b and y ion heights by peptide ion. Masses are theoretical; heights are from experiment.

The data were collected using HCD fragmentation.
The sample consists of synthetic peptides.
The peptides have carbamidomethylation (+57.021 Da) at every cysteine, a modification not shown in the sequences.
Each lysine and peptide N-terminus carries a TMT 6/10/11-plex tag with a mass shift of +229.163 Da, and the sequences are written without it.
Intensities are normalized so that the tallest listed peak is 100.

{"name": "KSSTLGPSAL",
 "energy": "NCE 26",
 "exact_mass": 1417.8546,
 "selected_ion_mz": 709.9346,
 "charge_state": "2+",
 "moz": [644.387, 608.869, 516.826, 488.316, 1032.645, 387.224, 975.624, 444.245, 862.540, 565.353, 587.428, 557.329, 761.492, 203.139, 132.102, 290.171, 674.460, 1216.730],
 "relInt": [100, 85, 46, 32, 23, 22, 20, 14, 12, 7, 6, 4, 3, 2, 1, 1, 1, 1],
 "annotation": ["b9^2", "b8^2", "b6^2", "b5^2", "b6", "y4", "b5", "y5", "b4", "b7^2", "b1", "y6", "b3", "y2", "y1", "y3", "b2", "b8"]}

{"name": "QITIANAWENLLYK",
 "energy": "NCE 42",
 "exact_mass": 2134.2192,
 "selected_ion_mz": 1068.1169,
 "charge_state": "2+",
 "moz": [358.229, 572.361, 471.313, 376.276, 539.339, 685.445, 756.482, 870.525, 652.423, 941.562, 765.507, 879.550, 1008.593, 1127.641, 1194.672, 1256.684, 1370.727],
 "relInt": [100, 52, 41, 39, 34, 21, 17, 16, 15, 14, 6, 5, 3, 2, 2, 2, 2],
 "annotation": ["b1", "b3", "b2", "y1", "y2", "b4", "b5", "b6", "y3", "b7", "y4", "y5", "y6", "b8", "y7", "b9", "b10"]}

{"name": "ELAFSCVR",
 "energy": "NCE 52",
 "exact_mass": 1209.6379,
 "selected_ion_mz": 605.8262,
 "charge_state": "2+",
 "moz": [359.213, 543.334, 472.297, 175.119, 690.402, 274.187, 521.250, 434.218, 668.318, 777.434, 852.440],
 "relInt": [100, 85, 74, 62, 14, 13, 5, 4, 3, 3, 2],
 "annotation": ["b1", "b3", "b2", "y1", "b4", "y2", "y4", "y3", "y5", "b5", "y7"]}

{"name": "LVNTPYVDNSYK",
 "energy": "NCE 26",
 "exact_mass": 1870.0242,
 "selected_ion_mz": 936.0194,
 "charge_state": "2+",
 "moz": [1214.625, 657.413, 740.414, 343.254, 442.323, 1131.625, 376.276, 556.366, 1429.716, 1528.785, 855.441, 1315.673],
 "relInt": [100, 83, 67, 50, 50, 50, 33, 33, 33, 33, 17, 17],
 "annotation": ["y8", "b4", "y4", "b1", "b2", "b8", "y1", "b3", "y10", "y11", "y5", "y9"]}

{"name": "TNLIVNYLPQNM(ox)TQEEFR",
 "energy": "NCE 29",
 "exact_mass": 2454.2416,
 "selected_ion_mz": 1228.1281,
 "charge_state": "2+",
 "moz": [1160.688, 1295.568, 671.429, 1047.604, 770.497, 558.345, 884.540, 1685.759, 1408.653, 445.261, 322.187, 1784.827, 331.218, 175.119, 1571.716, 809.379, 451.230, 708.331, 1897.911, 580.273, 956.414, 1385.799, 1499.842, 1070.457],
 "relInt": [100, 69, 67, 55, 50, 47, 35, 19, 18, 17, 16, 15, 13, 10, 9, 7, 6, 6, 6, 4, 4, 4, 3, 2],
 "annotation": ["b8", "y10", "b4", "b7", "b5", "b3", "b6", "y13", "y11", "b2", "y2", "y14", "b1", "y1", "y12", "y6", "y3", "y5", "y15", "y4", "y7", "b10", "b11", "y8"]}

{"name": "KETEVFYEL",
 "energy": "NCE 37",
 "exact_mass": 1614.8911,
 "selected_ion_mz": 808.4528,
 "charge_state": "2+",
 "moz": [596.853, 523.318, 473.784, 678.384, 742.906, 946.561, 1045.629, 1192.698, 587.428, 817.518, 132.102, 261.145, 716.471, 1355.761, 424.208],
 "relInt": [100, 92, 88, 28, 22, 19, 14, 11, 4, 3, 2, 2, 2, 2, 1],
 "annotation": ["b6^2", "b5^2", "b4^2", "b7^2", "b8^2", "b4", "b5", "b6", "b1", "b3", "y1", "y2", "b2", "b7", "y3"]}